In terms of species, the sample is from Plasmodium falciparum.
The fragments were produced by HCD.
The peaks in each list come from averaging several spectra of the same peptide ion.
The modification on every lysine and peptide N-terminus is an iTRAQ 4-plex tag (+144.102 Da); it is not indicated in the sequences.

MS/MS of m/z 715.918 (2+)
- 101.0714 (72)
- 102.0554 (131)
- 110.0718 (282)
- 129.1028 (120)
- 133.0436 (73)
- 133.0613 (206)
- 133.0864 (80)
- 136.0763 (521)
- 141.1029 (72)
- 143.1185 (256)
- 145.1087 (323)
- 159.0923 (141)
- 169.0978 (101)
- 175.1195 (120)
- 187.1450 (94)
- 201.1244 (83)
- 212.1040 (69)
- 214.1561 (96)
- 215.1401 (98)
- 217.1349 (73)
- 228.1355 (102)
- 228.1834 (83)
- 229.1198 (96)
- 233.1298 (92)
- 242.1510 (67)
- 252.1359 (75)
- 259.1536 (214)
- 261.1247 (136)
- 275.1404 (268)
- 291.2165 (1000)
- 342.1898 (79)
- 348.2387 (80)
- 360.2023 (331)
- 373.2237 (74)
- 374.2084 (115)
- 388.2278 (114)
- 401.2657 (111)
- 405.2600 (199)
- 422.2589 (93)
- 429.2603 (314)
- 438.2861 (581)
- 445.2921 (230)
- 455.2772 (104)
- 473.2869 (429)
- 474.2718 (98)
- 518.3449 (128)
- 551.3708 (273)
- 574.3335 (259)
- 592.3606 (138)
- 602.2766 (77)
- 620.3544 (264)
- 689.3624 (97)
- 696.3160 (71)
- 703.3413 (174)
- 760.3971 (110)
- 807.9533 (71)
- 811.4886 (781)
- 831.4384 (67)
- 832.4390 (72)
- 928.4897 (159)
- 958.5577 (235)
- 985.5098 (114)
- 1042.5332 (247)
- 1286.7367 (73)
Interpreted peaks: y1 +K 291.2165, y2 +F 438.2861, y3 +L 551.3708, y5 +PY 811.4886, y6 +F 958.5577, b1 +N 259.1536, b2 +T 360.2023, b3 +L 473.2869, b4 +F 620.3544, b2-H2O 342.1898, b3-H2O 455.2772, a3 445.2921, a4 592.3606, internal-TL-CO 187.1450, internal-TL 215.1401, internal-PY-CO 233.1298, internal-PY 261.1247, internal-PYL 374.2084, immonium Y 136.0763, tag ion 145.1087
Peptide matches:
1. NTLFPYLFK: 99%
Mods: only the fixed ones | Elemental formula: C66[13C]6H107N13[15N]2O15 | Calculated mass: 1429.8213 Da | Matched intensity: 52% | Bonds covered: 7 of 8 | Order not fixed by the main ion series: P5-Y6